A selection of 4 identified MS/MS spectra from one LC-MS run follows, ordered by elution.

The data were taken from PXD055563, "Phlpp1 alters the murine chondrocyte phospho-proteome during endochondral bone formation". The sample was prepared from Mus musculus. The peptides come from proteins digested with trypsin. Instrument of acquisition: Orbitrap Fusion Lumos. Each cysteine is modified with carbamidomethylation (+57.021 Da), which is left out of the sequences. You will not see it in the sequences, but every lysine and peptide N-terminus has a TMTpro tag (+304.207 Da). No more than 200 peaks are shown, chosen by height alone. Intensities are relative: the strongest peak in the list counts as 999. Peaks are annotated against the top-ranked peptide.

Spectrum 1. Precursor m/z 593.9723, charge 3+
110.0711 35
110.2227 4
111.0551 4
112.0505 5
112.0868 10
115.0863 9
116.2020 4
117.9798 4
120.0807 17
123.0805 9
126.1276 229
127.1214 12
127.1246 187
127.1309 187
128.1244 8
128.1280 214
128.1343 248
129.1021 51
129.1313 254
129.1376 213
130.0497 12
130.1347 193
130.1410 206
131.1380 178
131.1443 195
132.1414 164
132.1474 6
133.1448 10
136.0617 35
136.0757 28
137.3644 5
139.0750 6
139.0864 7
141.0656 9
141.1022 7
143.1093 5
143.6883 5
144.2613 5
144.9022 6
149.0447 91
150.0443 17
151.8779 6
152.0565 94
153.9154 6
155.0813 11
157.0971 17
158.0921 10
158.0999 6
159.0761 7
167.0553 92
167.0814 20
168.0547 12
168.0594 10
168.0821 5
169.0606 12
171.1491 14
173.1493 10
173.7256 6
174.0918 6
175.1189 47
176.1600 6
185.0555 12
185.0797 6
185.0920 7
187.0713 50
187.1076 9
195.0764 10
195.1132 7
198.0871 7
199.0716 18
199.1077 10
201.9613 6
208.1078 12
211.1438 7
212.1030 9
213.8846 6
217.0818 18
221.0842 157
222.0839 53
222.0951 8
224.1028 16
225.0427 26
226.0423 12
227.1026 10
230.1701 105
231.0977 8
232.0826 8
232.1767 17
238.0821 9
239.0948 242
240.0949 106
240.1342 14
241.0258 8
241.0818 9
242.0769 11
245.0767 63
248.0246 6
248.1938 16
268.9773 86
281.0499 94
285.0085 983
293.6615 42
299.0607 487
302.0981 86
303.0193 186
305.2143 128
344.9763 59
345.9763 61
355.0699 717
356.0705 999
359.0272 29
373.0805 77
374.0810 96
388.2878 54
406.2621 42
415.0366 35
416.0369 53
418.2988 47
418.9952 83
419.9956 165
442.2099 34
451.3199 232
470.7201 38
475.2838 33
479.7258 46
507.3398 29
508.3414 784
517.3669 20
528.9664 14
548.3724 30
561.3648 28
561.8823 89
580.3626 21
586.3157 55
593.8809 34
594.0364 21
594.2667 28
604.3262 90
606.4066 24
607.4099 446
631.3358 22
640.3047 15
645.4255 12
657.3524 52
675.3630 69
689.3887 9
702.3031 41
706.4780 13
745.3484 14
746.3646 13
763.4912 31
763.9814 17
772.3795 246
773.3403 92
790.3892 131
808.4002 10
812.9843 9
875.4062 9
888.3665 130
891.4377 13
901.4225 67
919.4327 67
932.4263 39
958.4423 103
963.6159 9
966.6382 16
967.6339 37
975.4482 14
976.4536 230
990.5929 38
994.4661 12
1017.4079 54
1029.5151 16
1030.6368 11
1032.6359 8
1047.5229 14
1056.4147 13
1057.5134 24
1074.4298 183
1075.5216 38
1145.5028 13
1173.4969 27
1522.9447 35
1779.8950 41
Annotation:
| m/z | ion |
|---|---|
| 126.1276 | reporter |
| 127.1214 | reporter |
| 127.1246 | reporter |
| 127.1309 | reporter |
| 128.1244 | reporter |
| 128.1280 | reporter |
| 128.1343 | reporter |
| 129.1313 | reporter |
| 129.1376 | reporter |
| 130.1347 | reporter |
| 130.1410 | reporter |
| 131.1380 | reporter |
| 131.1443 | reporter |
| 132.1414 | reporter |
| 132.1474 | reporter |
| 133.1448 | reporter |
| 302.0981 | int DEG |
| 305.2143 | whole tag |
| 406.2621 | b1 |
| 451.3199 | y1 |
| 475.2838 | b2-H3PO4 |
| 508.3414 | y2 |
| 604.3262 | y9++ |
| 607.4099 | y3 |
| 675.3630 | b4-H3PO4 |
| 702.3031 | b3 |
| 706.4780 | y4 |
| 745.3484 | a4 |
| 773.3403 | b4 |
| 790.3892 | b5-H3PO4 |
| 888.3665 | b5 |
| 919.4327 | b6-H3PO4 |
| 976.4536 | b7-H3PO4 |
| 1017.4079 | b6 |
| 1056.4147 | b7-H2O |
| 1074.4298 | b7 |
| 1075.5216 | b8-H3PO4 |
| 1145.5028 | a8 |
| 1173.4969 | b8 |
| 1779.8950 | precursor |
Peptide call: TS[+79.9663]EADEGVVGK
Est. probability: 0.99
Next best: -

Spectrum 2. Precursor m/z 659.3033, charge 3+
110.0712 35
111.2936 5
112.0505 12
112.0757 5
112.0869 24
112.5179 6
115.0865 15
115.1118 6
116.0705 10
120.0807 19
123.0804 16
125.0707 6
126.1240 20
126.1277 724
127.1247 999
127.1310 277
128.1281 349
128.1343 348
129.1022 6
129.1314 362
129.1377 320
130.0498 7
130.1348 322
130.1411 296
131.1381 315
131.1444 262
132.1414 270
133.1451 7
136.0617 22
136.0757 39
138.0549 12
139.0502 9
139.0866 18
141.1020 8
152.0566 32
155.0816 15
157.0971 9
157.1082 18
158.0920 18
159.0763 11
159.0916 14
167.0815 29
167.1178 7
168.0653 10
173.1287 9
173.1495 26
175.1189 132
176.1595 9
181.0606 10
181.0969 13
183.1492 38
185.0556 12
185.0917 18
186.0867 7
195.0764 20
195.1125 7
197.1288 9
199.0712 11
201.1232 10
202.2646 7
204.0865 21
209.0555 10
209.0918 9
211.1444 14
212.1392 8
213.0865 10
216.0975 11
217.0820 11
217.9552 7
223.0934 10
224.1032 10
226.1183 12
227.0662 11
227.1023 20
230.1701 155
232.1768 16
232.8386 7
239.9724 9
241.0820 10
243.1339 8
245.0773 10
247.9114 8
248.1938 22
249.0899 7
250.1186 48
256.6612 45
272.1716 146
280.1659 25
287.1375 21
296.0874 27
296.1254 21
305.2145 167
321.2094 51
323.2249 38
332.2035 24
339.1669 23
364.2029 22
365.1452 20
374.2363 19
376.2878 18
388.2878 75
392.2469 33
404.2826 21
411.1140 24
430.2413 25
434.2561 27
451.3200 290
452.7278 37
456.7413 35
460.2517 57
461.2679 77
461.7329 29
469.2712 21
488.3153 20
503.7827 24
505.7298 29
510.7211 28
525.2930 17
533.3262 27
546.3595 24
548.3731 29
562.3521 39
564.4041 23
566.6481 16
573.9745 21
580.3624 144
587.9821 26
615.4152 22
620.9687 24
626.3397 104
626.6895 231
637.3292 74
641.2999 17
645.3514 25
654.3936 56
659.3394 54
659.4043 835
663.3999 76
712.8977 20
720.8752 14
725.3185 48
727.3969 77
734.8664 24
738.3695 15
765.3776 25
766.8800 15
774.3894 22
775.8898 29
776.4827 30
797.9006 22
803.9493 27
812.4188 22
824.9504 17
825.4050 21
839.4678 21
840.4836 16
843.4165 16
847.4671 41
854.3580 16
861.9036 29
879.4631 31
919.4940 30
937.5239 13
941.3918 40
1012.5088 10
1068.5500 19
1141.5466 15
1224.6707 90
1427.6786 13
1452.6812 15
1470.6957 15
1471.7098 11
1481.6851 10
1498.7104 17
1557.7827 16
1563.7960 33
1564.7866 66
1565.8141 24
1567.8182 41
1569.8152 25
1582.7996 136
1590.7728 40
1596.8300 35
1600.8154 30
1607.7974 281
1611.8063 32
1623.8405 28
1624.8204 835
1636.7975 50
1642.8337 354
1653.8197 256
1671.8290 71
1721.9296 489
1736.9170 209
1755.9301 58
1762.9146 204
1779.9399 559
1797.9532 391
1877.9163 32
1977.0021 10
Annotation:
| m/z | ion |
|---|---|
| 126.1240 | reporter |
| 126.1277 | reporter |
| 127.1247 | reporter |
| 127.1310 | reporter |
| 128.1281 | reporter |
| 128.1343 | reporter |
| 129.1314 | reporter |
| 129.1377 | reporter |
| 130.1348 | reporter |
| 130.1411 | reporter |
| 131.1381 | reporter |
| 131.1444 | reporter |
| 132.1414 | reporter |
| 133.1451 | reporter |
| 305.2145 | whole tag |
| 332.2035 | y3-CH4SO++ |
| 364.2029 | y3++ |
| 392.2469 | b1 |
| 451.3200 | y1 |
| 461.2679 | b2-H3PO4 |
| 469.2712 | y5++ |
| 503.7827 | y6-H3PO4++ |
| 562.3521 | y2-H2O |
| 580.3624 | y2 |
| 645.3514 | b4-H3PO4 |
| 663.3999 | y3-CH4SO |
| 725.3185 | b4-H2O |
| 727.3969 | y3 |
| 774.3894 | b5-H3PO4 |
| 776.4827 | y4-CH4SO |
| 840.4836 | y4 |
| 854.3580 | b5-H2O |
| 941.3918 | b6-H3PO4 |
Peptide call: SS[+79.9663]PSES[+79.9663]PLM[+15.9949]EK
Est. probability: 0.90
Next best: -

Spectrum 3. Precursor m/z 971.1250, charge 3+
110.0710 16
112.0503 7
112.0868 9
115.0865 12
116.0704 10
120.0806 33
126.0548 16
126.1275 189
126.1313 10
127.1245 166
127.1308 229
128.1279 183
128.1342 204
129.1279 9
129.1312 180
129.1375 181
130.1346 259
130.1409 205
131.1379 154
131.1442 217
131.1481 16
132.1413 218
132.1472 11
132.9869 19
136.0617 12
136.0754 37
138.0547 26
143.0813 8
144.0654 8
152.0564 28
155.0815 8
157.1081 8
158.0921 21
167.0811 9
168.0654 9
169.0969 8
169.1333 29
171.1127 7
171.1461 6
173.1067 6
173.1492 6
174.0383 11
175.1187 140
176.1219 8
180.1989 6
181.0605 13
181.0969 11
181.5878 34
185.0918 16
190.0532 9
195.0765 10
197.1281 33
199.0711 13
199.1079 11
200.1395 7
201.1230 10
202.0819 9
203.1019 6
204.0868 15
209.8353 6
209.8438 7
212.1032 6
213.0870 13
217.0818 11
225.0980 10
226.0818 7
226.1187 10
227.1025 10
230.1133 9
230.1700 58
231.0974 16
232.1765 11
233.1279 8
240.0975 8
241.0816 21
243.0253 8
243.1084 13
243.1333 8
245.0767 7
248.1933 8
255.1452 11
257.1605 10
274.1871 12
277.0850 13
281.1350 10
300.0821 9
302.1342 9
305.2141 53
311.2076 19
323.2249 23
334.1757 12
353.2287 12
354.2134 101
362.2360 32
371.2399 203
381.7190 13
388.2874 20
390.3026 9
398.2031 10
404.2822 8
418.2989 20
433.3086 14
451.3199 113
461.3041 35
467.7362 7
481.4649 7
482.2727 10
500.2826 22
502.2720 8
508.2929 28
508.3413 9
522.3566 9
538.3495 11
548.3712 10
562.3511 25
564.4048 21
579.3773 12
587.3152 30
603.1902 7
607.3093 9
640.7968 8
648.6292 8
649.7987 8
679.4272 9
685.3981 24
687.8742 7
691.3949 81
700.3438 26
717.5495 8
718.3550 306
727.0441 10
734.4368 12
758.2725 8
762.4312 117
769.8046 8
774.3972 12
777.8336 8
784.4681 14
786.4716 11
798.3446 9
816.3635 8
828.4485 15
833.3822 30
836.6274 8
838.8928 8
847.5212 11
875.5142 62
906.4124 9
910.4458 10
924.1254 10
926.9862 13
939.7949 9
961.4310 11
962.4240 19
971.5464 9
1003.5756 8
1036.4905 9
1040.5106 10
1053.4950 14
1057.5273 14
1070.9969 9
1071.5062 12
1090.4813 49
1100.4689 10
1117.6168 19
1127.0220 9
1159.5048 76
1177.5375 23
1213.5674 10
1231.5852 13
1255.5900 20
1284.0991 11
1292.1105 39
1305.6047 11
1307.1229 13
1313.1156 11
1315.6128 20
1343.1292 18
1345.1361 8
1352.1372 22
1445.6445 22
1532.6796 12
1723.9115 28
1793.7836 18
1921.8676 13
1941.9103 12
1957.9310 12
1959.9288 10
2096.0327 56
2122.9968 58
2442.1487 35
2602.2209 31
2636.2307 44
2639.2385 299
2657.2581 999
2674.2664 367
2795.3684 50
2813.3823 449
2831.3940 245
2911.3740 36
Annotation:
| m/z | ion |
|---|---|
| 112.0868 | Imm-R-NH3 |
| 120.0806 | Imm-F |
| 126.1275 | reporter |
| 126.1313 | reporter |
| 127.1245 | reporter |
| 127.1308 | reporter |
| 128.1279 | reporter |
| 128.1342 | reporter |
| 129.1279 | reporter |
| 129.1312 | reporter |
| 129.1375 | reporter |
| 130.1346 | reporter |
| 130.1409 | reporter |
| 131.1379 | reporter |
| 131.1442 | reporter |
| 131.1481 | reporter |
| 132.1413 | reporter |
| 132.1472 | reporter |
| 157.1081 | y1-H2O |
| 158.0921 | y1-NH3 |
| 175.1187 | y1 |
| 176.1219 | y1 isotope |
| 257.1605 | y2-NH3 |
| 274.1871 | y2 |
| 302.1342 | int TEA |
| 305.2141 | whole tag |
| 353.2287 | y3-H2O |
| 354.2134 | y3-NH3 |
| 362.2360 | b1 |
| 371.2399 | y3 |
| 433.3086 | a2 |
| 461.3041 | b2 |
| 482.2727 | y4-H2O |
| 500.2826 | y4 |
| 562.3511 | b3 |
| 587.3152 | y5 |
| 691.3949 | b4 |
| 700.3438 | y6-H2O |
| 718.3550 | y6 |
| 734.4368 | a5 |
| 762.4312 | b5 |
| 833.3822 | y7 |
| 847.5212 | a6 |
| 875.5142 | b6 |
| 962.4240 | y8 |
| 1003.5756 | b7 |
| 1090.4813 | y9 |
| 1117.6168 | b8 |
| 1159.5048 | y10-H3PO4 |
| 1315.6128 | y11-H3PO4 |
| 1723.9115 | b13-H3PO4 |
| 2096.0327 | b16-H3PO4 |
| 2122.9968 | y18-H3PO4 |
| 2911.3740 | precursor |
Peptide call: GVTEAIQNFSFRS[+79.9663]QEDMSEPVR
Est. probability: 0.95
Next best: GVTEAIQNFS[+79.9663]FRSQEDMSEPVR (0.05)
The peaks do not settle the modification site.

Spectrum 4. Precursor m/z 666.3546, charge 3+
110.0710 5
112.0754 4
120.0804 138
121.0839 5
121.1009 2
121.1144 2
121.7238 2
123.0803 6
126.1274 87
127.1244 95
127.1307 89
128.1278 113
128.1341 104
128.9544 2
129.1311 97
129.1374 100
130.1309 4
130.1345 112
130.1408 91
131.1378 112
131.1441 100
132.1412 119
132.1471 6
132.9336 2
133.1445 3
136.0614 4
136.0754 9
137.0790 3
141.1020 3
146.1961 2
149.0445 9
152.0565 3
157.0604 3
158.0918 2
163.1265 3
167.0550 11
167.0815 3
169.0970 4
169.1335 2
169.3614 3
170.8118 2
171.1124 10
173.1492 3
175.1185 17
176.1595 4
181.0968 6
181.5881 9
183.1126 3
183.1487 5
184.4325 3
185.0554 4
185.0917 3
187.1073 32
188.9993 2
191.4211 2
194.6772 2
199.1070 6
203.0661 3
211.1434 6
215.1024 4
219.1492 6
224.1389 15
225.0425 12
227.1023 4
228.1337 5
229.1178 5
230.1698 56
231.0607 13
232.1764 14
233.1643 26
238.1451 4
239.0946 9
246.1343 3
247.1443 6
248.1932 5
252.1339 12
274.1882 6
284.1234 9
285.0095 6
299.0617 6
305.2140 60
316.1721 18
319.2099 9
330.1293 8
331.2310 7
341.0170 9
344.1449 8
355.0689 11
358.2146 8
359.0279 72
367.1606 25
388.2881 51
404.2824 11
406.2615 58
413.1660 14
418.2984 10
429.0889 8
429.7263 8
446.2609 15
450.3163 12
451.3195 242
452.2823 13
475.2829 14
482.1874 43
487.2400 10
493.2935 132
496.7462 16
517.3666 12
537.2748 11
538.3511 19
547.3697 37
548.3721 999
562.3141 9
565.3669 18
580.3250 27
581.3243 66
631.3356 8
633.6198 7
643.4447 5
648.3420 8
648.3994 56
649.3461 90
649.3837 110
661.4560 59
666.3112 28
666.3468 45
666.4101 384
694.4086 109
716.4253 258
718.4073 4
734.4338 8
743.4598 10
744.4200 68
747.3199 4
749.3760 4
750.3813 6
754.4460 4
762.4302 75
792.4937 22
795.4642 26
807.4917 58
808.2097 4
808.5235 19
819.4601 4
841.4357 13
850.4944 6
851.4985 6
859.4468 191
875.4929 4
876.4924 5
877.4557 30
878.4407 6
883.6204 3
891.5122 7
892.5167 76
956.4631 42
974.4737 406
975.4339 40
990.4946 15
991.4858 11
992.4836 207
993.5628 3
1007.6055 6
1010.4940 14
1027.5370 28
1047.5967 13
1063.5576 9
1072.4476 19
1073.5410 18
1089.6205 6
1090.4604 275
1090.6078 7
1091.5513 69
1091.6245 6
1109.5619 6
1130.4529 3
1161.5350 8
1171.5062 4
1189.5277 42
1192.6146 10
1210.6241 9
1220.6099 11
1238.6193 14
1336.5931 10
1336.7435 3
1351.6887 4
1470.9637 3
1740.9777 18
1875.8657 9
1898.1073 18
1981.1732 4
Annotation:
| m/z | ion |
|---|---|
| 120.0804 | Imm-F |
| 121.0839 | Imm-F isotope |
| 126.1274 | reporter |
| 127.1244 | reporter |
| 127.1307 | reporter |
| 128.1278 | reporter |
| 128.1341 | reporter |
| 129.1311 | reporter |
| 129.1374 | reporter |
| 130.1309 | reporter |
| 130.1345 | reporter |
| 130.1408 | reporter |
| 131.1378 | reporter |
| 131.1441 | reporter |
| 132.1412 | reporter |
| 132.1471 | reporter |
| 133.1445 | reporter |
| 183.1487 | int LP-CO |
| 187.1073 | int DV-CO |
| 203.0661 | int DD-CO |
| 211.1434 | int LP |
| 215.1024 | int DV |
| 219.1492 | int VF-CO |
| 229.1178 | int LD |
| 231.0607 | int DD |
| 247.1443 | int VF |
| 305.2140 | whole tag |
| 330.1293 | int DDV |
| 331.2310 | y3++ |
| 344.1449 | int LDD |
| 358.2146 | int FLP |
| 406.2615 | b1 |
| 451.3195 | y1 |
| 475.2829 | b2-H2O |
| 493.2935 | b2 |
| 548.3721 | y2 |
| 562.3141 | b3-H2O |
| 580.3250 | b3 |
| 643.4447 | y3-H2O |
| 649.3461 | b4-H3PO4 |
| 661.4560 | y3 |
| 747.3199 | b4 |
| 762.4302 | b5-H3PO4 |
| 808.5235 | y4 |
| 877.4557 | b6-H3PO4 |
| 975.4339 | b6 |
| 992.4836 | b7-H3PO4 |
| 1072.4476 | b7-H2O |
| 1090.4604 | b7 |
| 1091.5513 | b8-H3PO4 |
| 1161.5350 | a8 |
| 1189.5277 | b8 |
| 1238.6193 | b9-H3PO4 |
| 1336.5931 | b9 |
Peptide call: TSSS[+79.9663]LDDVFLPK
Est. probability: 0.95
Next best: -